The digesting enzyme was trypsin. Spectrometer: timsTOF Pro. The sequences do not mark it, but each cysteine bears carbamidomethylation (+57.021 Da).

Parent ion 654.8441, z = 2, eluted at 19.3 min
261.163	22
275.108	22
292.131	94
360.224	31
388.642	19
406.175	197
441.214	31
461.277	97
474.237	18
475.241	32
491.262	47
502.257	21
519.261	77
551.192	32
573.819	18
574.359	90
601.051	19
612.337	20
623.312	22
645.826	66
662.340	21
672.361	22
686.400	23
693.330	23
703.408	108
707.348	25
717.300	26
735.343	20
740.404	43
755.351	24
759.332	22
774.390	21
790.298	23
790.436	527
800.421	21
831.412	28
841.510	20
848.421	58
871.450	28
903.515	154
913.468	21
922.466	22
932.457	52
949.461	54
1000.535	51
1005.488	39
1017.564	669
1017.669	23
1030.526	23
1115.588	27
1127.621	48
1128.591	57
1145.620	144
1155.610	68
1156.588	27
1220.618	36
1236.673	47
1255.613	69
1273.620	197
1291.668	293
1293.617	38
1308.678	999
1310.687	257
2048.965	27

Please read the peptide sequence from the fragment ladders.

The precursor's neutral mass is 1307.674 Da, given m/z 654.8441 and charge 2+.

y-ion ladder, read starting at the C-terminus, from H2O plus a proton (19.018):
y(n) 360.224: +341.206 = a stretch of undetermined residues
y(n) 461.277: +101.053 = T
y(n) 574.359: +113.082 = L/I
y(n) 703.408: +129.049 = E
y(n) 790.436: +87.028 = S
y(n) 903.515: +113.079 = L/I
y(n) 1017.564: +114.049 = N
y(n) 1145.620: +128.056 = Q
From the final y ion to the full peptide (MH+): 163.06 = Y

b series | from N-terminus | start H+ (1.007):
b2 292.131: +291.124 = tentatively Q + Y, order unknown
b3 406.175: +114.044 = N
b4 519.261: +113.086 = L/I
b6 735.343: +216.082 = tentatively D + T, or E + S, order unknown
b7 848.421: +113.078 = L/I
b8 949.461: +101.040 = T
The gap from the last b ion to the whole peptide (MH+, less water) is 341.21, which corresponds to a stretch of undetermined residues

Putting the steps together: YQNLSELT[341.206 Da]. This is not a full sequence. L stands for leucine or isoleucine, which have the same mass.

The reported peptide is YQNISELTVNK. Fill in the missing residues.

341.206 = VNK (calculated 341.206)
Calculated mass 1307.672 Da; observed 1307.674 Da.

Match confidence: near certain, 99%
Peak labels: 275.11 = b2-17 | 292.13 = b2 | 360.22 = y3 | 406.18 = b3 | 461.28 = y4 | 491.26 = a4 | 519.26 = b4 | 574.36 = y5 | 703.41 = y6 | 735.34 = b6 | 790.44 = y7 | 848.42 = b7 | 903.52 = y8 | 932.46 = b8-17 | 949.46 = b8 | 1000.54 = y9-17 | 1017.56 = y9 | 1030.53 = b9-18 | 1127.62 = y10-18 | 1128.59 = y10-17 | 1145.62 = y10